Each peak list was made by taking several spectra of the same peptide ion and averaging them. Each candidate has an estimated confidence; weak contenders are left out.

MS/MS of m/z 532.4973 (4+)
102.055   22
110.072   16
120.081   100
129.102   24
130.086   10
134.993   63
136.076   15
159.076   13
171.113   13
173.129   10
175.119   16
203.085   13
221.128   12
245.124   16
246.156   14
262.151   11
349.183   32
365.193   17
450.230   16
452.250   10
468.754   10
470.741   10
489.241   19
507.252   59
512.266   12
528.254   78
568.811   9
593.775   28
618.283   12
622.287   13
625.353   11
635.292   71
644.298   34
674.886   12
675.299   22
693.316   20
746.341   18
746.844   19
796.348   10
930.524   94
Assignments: 102.055: imm. E | 110.072: imm. H | 120.081: imm. F | 159.076: int GT | 171.113: int LG | 175.119: y1 | 245.124: y2-NH3 | 262.151: y2 | 349.183: y3 | 450.230: y4 | 470.741: b9^2 | 489.241: y5-H2O | 507.252: y5 | 528.254: b10^2 | 593.775: b11^2 | 618.283: y6-H2O | 635.292: b12-H2O^2 | 644.298: b12^2 | 675.299: y7-H2O | 693.316: y7 | 746.341: b14^2 | 746.844: b14^2 M+1
Leading candidate: AGFRLGSHNDMTFGEGTSSR (99%)
Modified residues: none
Chemical formula: C88H135N29O31S
Intensity explained: 64%
Cleavages seen: 11 of 19
Protein: Antigen 43 (flu, P39180)
Residues: 920-939
Order not fixed by the main ion series: A1-N9

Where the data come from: The sample originates from Escherichia coli. Fragmentation: HCD.